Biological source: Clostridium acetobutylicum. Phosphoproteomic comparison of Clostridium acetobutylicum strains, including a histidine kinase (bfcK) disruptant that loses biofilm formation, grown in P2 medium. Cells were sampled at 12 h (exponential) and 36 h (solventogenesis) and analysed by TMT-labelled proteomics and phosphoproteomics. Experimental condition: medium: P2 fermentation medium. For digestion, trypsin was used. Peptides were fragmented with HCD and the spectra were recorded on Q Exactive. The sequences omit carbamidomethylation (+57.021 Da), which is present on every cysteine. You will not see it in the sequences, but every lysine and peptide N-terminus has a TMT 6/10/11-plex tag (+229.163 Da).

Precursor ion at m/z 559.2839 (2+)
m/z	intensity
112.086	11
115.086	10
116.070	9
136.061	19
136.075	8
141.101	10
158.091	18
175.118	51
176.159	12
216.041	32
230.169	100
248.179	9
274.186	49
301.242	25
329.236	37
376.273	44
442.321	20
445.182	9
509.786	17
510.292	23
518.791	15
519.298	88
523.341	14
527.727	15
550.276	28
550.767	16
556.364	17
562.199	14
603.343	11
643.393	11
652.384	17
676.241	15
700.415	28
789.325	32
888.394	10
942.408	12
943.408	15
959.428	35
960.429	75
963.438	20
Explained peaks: 175.12 -> y1; 562.20 -> y4; 676.24 -> y5; 789.33 -> y6; 329.24 -> b1; 442.32 -> b2; 556.36 -> b3; 643.39 -> b4; 700.42 -> b5; 158.09 -> y1-NH3; 301.24 -> a1; 510.29 -> parent-H3PO4^2; 550.28 -> parent-H2O^2; 550.77 -> parent-NH3^2; 112.09 -> immonium R-NH3; 136.08 -> immonium Y; 216.04 -> immonium Y(ph); 230.17 -> cleaved tag
Match: VLNSGY(+79.97)R (prob. 0.99)
Modifications: phosphorylation on Y6; Precursor mass error: +0.1 ppm; Matched intensity: 48%; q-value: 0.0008; Protein match: 3-isopropylmalate dehydrogenase (leuB, Q97EE2); Protein positions: 326-332; Taxon: Clostridium acetobutylicum; Order not shown by the fragments: none